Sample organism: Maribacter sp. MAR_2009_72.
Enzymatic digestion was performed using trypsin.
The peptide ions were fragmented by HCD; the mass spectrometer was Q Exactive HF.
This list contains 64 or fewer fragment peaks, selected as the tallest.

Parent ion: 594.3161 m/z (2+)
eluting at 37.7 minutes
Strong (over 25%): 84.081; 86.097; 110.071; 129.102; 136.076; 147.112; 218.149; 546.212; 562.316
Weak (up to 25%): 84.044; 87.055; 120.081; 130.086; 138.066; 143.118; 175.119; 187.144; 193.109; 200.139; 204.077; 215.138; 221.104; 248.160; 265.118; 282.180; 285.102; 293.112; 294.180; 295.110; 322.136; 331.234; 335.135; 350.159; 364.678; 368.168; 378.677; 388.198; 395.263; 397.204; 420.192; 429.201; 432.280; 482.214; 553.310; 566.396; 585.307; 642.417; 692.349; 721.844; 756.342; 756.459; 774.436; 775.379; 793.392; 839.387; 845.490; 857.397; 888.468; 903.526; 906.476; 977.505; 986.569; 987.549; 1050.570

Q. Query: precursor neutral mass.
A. That works out to 1186.618 Da: (m/z − 1.00728) × 2.

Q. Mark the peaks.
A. 147.112 y1; 218.149 y2; 331.234 y3; 432.280 y4; 642.417 y6; 756.459 y7; 903.526 y8; 1050.570 y9; 285.102 b2; 546.212 b4; 322.136 b5²⁺; 756.342 b6; 378.677 b6²⁺; 857.397 b7; 429.201 b7²⁺; 129.102 y1-H2O; 130.086 y1-NH3; 200.139 y2-H2O; 986.569 y9-CH4SO; 221.104 b2-CH4SO; 368.168 b3-CH4SO; 482.214 b4-CH4SO; 692.349 b6-CH4SO; 839.387 b7-H2O; 420.192 b7-H2O²⁺; 906.476 b8-CH4SO; 562.316 precursor-CH4SO²⁺; 585.307 precursor-H2O²⁺; 187.144 int LT-CO; 215.138 int LT; 295.110 int M(ox)F; 84.081 immonium K-NH3; 86.097 immonium L/I; 87.055 immonium N; 110.071 immonium H; 120.081 immonium F

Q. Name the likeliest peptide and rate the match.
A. HM(ox)FNPLTIAK
How sure: 99%
Competing matches: none found

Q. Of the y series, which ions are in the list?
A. y1, y2, y3, y4, y6, y7, y8 and y9.

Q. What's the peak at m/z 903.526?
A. m/z 903.526 is assigned as y8, that is, the last 8 residues (FNPLTIAK), charge 1+.

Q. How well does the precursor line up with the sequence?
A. Calculated m/z 594.3157 implies an error of +0.7 ppm.

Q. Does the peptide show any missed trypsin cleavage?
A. No missed sites.